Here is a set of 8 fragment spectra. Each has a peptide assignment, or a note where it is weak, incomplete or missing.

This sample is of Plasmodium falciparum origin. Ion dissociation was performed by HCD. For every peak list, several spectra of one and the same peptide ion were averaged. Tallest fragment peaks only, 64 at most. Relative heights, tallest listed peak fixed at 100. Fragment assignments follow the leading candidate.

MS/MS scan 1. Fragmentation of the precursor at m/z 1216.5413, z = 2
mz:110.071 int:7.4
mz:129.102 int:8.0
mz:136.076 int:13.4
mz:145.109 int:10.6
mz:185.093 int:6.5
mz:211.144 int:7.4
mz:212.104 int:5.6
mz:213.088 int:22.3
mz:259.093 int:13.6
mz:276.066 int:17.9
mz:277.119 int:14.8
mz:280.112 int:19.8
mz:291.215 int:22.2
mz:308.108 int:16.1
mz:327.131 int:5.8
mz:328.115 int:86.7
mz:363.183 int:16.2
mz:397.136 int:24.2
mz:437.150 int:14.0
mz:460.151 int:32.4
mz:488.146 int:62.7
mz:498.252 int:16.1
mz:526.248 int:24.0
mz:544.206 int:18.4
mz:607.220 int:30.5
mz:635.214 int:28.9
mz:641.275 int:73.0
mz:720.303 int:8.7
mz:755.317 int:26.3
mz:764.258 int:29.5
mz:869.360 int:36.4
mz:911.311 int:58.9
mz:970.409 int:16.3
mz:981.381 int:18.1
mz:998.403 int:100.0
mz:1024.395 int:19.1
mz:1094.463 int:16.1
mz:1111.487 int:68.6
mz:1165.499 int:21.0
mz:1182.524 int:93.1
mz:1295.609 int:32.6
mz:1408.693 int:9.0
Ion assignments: y7 (911.311), y8 (1024.395), b2 (363.183), b3 (526.248), b4 (641.275), b5 (755.317), b6 (869.360), b7 (998.403), b8 (1111.487), b9 (1182.524), b10 (1295.609), b11 (1408.693), y2-H2O (259.093), b7-NH3 (981.381), b8-NH3 (1094.463), b9-NH3 (1165.499), a3 (498.252), a7 (970.409), PD-CO internal (185.093), IP internal (211.144), PD internal (213.088), DC(+57.02) internal (276.066), FE internal (277.119), C(+57.02)F-CO internal (280.112), C(+57.02)F internal (308.108), PDD internal (328.115), C(+57.02)FE internal (437.150), PDDC(+57.02) internal (488.146), PDDC(+57.02)F internal (635.214), PDDC(+57.02)FE internal (764.258), Y immonium (136.076), whole tag (145.109)
Suggested sequence: (+144.10)-SMYDNNELALIIPDDC(+57.02)FEE
Confidence: near certain
Also possible: none found

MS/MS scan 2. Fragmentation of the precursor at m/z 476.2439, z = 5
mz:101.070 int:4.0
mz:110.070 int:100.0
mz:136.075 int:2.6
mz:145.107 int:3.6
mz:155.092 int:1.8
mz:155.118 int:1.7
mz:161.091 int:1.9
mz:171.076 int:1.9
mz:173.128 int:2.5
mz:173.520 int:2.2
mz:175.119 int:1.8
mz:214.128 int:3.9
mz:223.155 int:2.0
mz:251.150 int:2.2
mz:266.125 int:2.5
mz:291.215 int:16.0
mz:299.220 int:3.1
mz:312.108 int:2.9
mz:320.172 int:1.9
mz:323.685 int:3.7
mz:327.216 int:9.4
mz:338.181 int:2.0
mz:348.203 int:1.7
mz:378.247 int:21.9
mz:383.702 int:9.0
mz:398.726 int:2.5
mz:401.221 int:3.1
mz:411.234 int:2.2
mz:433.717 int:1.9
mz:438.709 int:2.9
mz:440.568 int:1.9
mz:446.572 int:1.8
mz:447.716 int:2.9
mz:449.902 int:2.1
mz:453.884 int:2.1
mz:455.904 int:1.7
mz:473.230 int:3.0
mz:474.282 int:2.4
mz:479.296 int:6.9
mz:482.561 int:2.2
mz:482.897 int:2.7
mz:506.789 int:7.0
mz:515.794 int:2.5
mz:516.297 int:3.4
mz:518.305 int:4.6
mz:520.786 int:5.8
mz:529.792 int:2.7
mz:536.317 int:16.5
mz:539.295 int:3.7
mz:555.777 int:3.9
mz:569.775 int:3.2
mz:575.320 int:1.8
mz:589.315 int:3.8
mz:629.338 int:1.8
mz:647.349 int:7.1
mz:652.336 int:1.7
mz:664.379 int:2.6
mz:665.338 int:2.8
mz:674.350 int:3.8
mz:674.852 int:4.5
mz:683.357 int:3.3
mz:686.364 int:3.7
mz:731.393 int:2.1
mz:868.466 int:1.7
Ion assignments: y1 (291.215), y2 (378.247), y3 (479.296), y4 (536.317), y5 (664.379), y6++ (401.221), b1 (312.108), b6++ (447.716), b8++ (569.775), y4-H2O (518.305), y5-NH3 (647.349), y5-H2O++ (323.685), b2-H3PO4 (327.216), b4-H3PO4 (539.295), b5-H3PO4++ (348.203), b6-H3PO4++ (398.726), b6-H2O++ (438.709), b8-H3PO4++ (520.786), b9-H3PO4++ (589.315), b11-H3PO4++ (683.357), LH-CO internal (223.155), LH internal (251.150), HQ internal (266.125), SLH-H2O internal (320.172), SLH internal (338.181), Q immonium (101.070), H immonium (110.070), whole tag (145.107)
Suggested sequence: (+144.10)-S(+79.97)LPDRTPFHTSLHQGTSK(+144.10)
Confidence: near certain
Also possible: none found

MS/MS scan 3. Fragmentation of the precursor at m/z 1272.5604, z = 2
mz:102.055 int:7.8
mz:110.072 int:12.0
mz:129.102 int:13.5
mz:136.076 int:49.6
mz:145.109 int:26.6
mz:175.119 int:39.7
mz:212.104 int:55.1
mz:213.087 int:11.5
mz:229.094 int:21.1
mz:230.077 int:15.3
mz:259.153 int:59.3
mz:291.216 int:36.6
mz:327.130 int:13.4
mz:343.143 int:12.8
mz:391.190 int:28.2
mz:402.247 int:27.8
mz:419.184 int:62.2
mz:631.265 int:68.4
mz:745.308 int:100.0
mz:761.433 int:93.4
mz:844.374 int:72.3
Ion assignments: y1 (175.119), y3 (402.247), y6 (761.433), b1 (259.153), b2 (419.184), b4 (631.265), b5 (745.308), b6 (844.374), a2 (391.190), PD internal (213.087), DN internal (230.077), PDN internal (327.130), Y immonium (136.076), whole tag (145.109)
Suggested sequence: (+144.10)-NC(+57.02)PDNVFS(+79.97)SNYNFPYVINR
Confidence: toss-up
Also possible: (+144.10)-NC(+57.02)PDNVFSS(+79.97)NYNFPYVINR (long shot)
Localization is not certain.

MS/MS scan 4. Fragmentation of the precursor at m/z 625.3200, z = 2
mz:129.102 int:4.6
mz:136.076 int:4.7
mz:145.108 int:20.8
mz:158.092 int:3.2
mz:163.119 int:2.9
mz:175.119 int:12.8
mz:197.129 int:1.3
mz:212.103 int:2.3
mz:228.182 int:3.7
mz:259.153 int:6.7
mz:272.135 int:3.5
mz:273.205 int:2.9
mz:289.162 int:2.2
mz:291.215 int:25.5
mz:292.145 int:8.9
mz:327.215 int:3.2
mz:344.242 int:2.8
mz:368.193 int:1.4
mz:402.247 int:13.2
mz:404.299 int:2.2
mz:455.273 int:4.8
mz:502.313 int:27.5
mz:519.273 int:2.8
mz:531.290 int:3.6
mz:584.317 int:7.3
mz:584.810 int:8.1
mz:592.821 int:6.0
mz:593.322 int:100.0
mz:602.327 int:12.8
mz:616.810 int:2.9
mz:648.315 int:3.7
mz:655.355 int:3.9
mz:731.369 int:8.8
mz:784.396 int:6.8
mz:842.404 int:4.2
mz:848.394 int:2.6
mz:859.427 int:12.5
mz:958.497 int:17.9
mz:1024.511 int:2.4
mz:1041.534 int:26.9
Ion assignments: y1 (175.119), y2 (289.162), y3 (402.247), y4 (531.290), y5 (602.327), y6 (731.369), y7 (859.427), y8 (958.497), b1 (292.145), b3 (519.273), b4 (648.315), b6 (848.394), y1-NH3 (158.092), y2-NH3 (272.135), y5-H2O (584.317), y7-NH3 (842.404), b2-CH4SO (327.215), b3-CH4SO (455.273), b5-CH4SO (655.355), b6-CH4SO (784.396), prec-CH4SO++ (593.322), prec-NH3++ (616.810), whole tag (145.108)
Suggested sequence: (+144.10)-M(+15.99)VQEAELNR
Confidence: near certain
Also possible: none found

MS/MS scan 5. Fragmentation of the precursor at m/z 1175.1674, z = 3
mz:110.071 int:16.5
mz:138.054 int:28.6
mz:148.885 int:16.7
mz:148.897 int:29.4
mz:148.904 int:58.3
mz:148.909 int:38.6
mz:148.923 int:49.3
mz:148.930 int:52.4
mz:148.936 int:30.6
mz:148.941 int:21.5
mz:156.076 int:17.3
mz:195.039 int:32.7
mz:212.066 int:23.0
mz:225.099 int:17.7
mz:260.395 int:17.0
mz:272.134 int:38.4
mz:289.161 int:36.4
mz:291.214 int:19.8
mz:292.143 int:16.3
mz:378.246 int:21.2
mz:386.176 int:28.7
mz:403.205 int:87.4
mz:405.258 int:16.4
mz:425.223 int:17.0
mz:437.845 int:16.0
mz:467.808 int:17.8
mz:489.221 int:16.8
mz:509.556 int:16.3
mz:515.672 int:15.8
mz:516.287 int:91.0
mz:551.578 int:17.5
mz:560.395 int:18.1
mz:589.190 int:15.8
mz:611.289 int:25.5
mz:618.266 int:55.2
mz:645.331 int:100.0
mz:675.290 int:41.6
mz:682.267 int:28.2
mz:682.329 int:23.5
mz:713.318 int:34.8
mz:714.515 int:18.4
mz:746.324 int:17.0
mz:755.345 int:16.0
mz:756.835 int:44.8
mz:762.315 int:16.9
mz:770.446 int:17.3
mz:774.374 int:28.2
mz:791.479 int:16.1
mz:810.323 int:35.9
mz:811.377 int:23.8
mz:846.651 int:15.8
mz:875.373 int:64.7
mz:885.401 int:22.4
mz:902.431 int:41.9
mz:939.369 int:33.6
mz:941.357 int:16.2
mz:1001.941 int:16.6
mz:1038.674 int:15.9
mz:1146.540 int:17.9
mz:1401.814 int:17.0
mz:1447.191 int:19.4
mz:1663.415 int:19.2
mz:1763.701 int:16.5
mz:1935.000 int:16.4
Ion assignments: y2 (289.161), y3 (403.205), y4 (516.287), y5 (645.331), y6 (774.374), y7 (902.431), y11++ (713.318), y12++ (756.835), b1 (292.143), b4 (682.267), b6 (810.323), b7 (939.369), y2-NH3 (272.134), y3-NH3 (386.176), y7-NH3 (885.401), b3-CH4SO (489.221), b4-CH4SO (618.266), b5-CH4SO (675.290), b6-CH4SO (746.324), b7-CH4SO (875.373), H immonium (110.071)
Suggested sequence: (+144.10)-M(+15.99)M(+15.99)NEGAEIQM(+15.99)NQGGNVDSHEQEQEEINNR
Confidence: very likely
Also possible: none found

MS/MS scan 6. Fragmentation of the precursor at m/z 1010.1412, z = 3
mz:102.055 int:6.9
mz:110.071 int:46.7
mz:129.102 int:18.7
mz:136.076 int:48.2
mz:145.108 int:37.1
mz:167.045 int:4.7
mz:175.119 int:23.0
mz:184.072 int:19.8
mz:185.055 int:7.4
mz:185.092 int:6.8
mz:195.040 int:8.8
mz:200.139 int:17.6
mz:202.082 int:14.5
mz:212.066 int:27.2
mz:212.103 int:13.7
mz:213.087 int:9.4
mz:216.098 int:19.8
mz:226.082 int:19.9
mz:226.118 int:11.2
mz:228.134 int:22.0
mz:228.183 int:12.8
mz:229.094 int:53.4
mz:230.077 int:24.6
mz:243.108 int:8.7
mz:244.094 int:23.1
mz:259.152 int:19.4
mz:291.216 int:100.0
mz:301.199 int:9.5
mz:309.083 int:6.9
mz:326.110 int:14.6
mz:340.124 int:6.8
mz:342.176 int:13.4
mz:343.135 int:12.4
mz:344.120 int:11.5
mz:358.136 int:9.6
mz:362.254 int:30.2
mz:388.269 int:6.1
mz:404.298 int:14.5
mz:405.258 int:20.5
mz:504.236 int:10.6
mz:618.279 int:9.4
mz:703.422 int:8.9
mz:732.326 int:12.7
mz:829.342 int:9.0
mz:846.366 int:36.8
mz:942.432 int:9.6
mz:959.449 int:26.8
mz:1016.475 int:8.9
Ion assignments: y1 (291.216), y2 (362.254), y5 (703.422), b1 (259.152), b3 (504.236), b4 (618.279), b5 (732.326), b6 (846.366), b7 (959.449), b8 (1016.475), b6-NH3 (829.342), ENN-H2O internal (340.124), NNI internal (342.176), NNN internal (343.135), ENN internal (358.136), E immonium (102.055), whole tag (145.108)
Suggested sequence: (+144.10)-NMNNNNIGNNNTTVFENM(+15.99)ENNLAK(+144.10)
Confidence: very likely
Also possible: none found

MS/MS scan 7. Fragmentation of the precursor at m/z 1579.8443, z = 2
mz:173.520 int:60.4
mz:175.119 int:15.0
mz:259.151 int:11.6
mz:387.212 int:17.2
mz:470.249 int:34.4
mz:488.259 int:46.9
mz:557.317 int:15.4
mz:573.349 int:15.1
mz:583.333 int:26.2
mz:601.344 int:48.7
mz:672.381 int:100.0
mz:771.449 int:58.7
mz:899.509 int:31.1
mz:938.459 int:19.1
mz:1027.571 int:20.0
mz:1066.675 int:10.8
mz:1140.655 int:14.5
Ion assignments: y1 (175.119), y8 (938.459), b1 (259.151), b2 (387.212), b3 (488.259), b4 (601.344), b5 (672.381), b6 (771.449), b7 (899.509), b8 (1027.571), b9 (1140.655), b3-H2O (470.249), b4-H2O (583.333), a4 (573.349)
Suggested sequence: (+144.10)-NQTIAVQQLPSLEIINNSIGYATELER
Confidence: very likely
Also possible: none found

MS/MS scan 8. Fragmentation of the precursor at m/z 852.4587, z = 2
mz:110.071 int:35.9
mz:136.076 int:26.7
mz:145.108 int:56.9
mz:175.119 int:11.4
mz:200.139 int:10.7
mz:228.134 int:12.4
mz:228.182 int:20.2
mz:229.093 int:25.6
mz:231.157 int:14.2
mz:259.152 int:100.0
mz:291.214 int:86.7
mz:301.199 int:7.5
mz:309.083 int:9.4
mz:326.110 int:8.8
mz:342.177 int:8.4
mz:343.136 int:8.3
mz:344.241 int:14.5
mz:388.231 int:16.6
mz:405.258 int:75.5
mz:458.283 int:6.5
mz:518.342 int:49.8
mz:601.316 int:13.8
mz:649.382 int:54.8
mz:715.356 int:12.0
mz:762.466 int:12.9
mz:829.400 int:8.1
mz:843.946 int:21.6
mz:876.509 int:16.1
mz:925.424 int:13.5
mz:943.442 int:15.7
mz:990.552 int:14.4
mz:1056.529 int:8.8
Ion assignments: y1 (291.214), y2 (405.258), y3 (518.342), y4 (649.382), y5 (762.466), y6 (876.509), y7 (990.552), b1 (259.152), y2-NH3 (388.231), b7-NH3 (925.424), a1 (231.157), a2 (344.241), a3 (458.283), prec-NH3++ (843.946), IN-CO internal (200.139), IN internal (228.134), NN internal (229.093), INN internal (342.177), NNN internal (343.136), whole tag (145.108)
Suggested sequence: (+144.10)-NINNNNNIMLNK(+144.10)
Confidence: near certain
Also possible: none found